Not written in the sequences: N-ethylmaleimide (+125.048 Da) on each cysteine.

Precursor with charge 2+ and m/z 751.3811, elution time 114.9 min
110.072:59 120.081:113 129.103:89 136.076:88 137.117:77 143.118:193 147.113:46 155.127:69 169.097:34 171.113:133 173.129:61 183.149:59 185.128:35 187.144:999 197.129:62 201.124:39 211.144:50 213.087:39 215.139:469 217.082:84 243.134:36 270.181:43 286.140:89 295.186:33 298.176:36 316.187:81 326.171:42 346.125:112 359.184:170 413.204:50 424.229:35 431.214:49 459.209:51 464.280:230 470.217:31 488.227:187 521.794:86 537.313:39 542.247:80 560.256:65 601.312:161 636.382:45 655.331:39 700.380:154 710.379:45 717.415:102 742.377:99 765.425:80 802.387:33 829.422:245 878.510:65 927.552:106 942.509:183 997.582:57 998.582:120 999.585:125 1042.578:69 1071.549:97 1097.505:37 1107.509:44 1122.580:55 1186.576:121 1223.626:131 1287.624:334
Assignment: TLTDELEVIEGM[+15.9949]K[+8.0142]
Estimated confidence: 0.99
PTMs: oxidation on M12 and a heavy SILAC label on K13 | Molecular formula: C57[13C]6H108N12[15N]2O25S | Calculated monoisotopic mass: 1500.7473 Da | Precursor error: +0.2 ppm | Bonds covered: 10 of 12 | From protein: Heat shock protein 60A (Hsp60A, O02649) | Position in protein: 202-214 | Precursor neutral mass: 1500.748 Da | Order not fixed by the main ion series: T1-L2, G11-M12
Assigned peaks:
110.072 59 n/a
120.081 113 n/a
129.103 89 n/a
136.076 88 n/a
137.117 77 y1-H2O
143.118 193 n/a
147.113 46 n/a
155.127 69 y1
169.097 34 n/a
171.113 133 n/a
173.129 61 n/a
183.149 59 n/a
185.128 35 n/a
187.144 999 a2
197.129 62 b2-H2O
201.124 39 n/a
211.144 50 n/a
213.087 39 n/a
215.139 469 b2
217.082 84 int. TD
243.134 36 int. EL
270.181 43 n/a
286.140 89 n/a
295.186 33 y3-CH4SO
298.176 36 b3-H2O
316.187 81 b3
326.171 42 n/a
346.125 112 int. TDE
359.184 170 y3
413.204 50 b4-H2O
424.229 35 y4-CH4SO
431.214 49 b4
459.209 51 int. LTDE
464.280 230 n/a
470.217 31 y4-H2O
488.227 187 y4
521.794 86 n/a
537.313 39 y5-CH4SO
542.247 80 b5-H2O
560.256 65 b5
601.312 161 y5
636.382 45 y6-CH4SO
655.331 39 b6-H2O
700.380 154 y6
710.379 45 n/a
717.415 102 n/a
742.377 99 parent-H2O++
765.425 80 y7-CH4SO
802.387 33 b7
829.422 245 y7
878.510 65 y8-CH4SO
927.552 106 n/a
942.509 183 y8
997.582 57 n/a
998.582 120 n/a
999.585 125 n/a
1042.578 69 n/a
1071.549 97 y9
1097.505 37 n/a
1107.509 44 n/a
1122.580 55 y10-CH4SO
1186.576 121 y10
1223.626 131 y11-CH4SO
1287.624 334 y11

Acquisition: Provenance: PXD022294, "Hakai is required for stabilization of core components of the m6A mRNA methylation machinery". Sample: Drosophila melanogaster. Protein digestion was performed with trypsin. Spectra from Q Exactive Plus, fragmentation method HCD.